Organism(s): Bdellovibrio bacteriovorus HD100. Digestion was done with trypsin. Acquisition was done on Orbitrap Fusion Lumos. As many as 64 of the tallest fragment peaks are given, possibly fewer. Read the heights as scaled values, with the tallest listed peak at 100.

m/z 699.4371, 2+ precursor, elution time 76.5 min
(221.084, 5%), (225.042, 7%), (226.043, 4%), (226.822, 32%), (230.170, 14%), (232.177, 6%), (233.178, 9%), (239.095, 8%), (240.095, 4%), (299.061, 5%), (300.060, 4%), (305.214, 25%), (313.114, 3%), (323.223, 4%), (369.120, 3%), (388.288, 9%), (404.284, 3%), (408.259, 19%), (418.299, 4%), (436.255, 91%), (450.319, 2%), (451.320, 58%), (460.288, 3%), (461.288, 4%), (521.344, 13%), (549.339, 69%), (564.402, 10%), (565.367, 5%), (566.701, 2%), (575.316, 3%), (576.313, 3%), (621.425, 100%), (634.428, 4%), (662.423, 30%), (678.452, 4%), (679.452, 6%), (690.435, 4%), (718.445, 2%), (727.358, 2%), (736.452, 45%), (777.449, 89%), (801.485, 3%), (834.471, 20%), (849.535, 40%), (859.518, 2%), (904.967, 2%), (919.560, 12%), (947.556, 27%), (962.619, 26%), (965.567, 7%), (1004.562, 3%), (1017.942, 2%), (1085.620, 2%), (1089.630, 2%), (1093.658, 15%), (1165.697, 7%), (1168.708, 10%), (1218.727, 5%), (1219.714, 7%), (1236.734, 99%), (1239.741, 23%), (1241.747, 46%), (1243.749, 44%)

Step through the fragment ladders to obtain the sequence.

The precursor m/z of 699.4371 at charge 2+ translates to a neutral mass of 1396.860 Da.

The y-ion series, read from the C-terminus, with a start of 19.018 (water plus a proton):
y1 451.320: +432.302 = K(+304.21)
y2 564.402: +113.082 = L/I
y3 621.425: +57.023 = G
y4 736.452: +115.027 = D
y5 849.535: +113.083 = L/I
y6 962.619: +113.084 = L/I
The whole peptide (MH+) lies 435.25 above the last y ion, matching M with the terminal +304.21

The b ions, taken from the N-terminus, build up from a proton (1.007):
b1 436.255: +435.248 = M with the terminal +304.21
b2 549.339: +113.084 = L/I
b3 662.423: +113.084 = L/I
b4 777.449: +115.026 = D
b5 834.471: +57.022 = G
b6 947.556: +113.085 = L/I
Remainder from the last b ion to MH+ minus water: 432.30 = K(+304.21)

The spectrum matches [+304.2071]-MIIDGLK[+304.2071], whose calculated mass is 1396.861 Da. The mass differences alone cannot distinguish L from I.

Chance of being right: 99%
Identified fragments:
- 451.32: y1
- 564.40: y2
- 621.43: y3
- 736.45: y4
- 849.54: y5
- 962.62: y6
- 436.26: b1
- 549.34: b2
- 662.42: b3
- 777.45: b4
- 834.47: b5
- 947.56: b6
- 718.45: y4-H2O
- 408.26: a1
- 521.34: a2
- 634.43: a3
- 919.56: a6
- 690.44: parent-H2O 2+
- 305.21: whole tag